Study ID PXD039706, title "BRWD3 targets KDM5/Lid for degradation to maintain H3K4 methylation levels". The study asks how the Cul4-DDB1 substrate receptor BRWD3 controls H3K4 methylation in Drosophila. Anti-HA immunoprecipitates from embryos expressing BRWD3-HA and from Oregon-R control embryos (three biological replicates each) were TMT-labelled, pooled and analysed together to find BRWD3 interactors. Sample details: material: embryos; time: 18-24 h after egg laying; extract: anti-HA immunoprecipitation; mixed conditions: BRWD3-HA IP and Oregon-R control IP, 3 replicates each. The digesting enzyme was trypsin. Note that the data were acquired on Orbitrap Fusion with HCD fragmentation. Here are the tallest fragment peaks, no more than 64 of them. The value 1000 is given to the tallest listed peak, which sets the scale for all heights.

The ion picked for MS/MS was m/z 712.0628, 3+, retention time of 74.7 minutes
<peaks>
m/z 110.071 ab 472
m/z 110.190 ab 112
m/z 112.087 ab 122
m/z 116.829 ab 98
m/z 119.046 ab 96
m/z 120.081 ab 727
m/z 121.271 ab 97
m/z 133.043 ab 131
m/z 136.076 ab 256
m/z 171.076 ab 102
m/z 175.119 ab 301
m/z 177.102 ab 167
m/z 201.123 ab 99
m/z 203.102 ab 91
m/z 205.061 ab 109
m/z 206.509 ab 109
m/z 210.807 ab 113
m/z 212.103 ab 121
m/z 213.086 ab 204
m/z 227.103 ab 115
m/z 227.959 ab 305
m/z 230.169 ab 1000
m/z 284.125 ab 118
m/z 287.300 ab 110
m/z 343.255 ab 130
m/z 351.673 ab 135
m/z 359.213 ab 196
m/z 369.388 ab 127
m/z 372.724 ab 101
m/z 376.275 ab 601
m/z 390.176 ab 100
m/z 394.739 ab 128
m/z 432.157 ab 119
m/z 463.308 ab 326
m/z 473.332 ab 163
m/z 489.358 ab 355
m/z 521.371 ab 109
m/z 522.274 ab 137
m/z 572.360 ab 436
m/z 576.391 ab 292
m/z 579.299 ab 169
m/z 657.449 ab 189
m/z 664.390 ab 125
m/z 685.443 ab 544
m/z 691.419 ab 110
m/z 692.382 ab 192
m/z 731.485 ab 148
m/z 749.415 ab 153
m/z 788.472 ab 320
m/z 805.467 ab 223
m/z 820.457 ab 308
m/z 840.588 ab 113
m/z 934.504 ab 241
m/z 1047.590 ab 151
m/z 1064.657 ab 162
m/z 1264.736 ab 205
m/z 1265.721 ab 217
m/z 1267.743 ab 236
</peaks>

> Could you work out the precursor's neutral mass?
2133.167 Da [(m/z − 1.00728) × 3].

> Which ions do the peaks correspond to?
120.081: Imm-F
230.169: cleaved tag
343.255: b1
376.275: y1
394.739: y5(2+)
463.308: y2
572.360: b3
576.391: y3
657.449: a4
685.443: b4
691.419: y4
788.472: y5

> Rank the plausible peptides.
[TMT6plex]-ITQLPESGGSFPDLSK[TMT6plex] (secure, 99%)

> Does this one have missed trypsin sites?
Missed cleavages: none.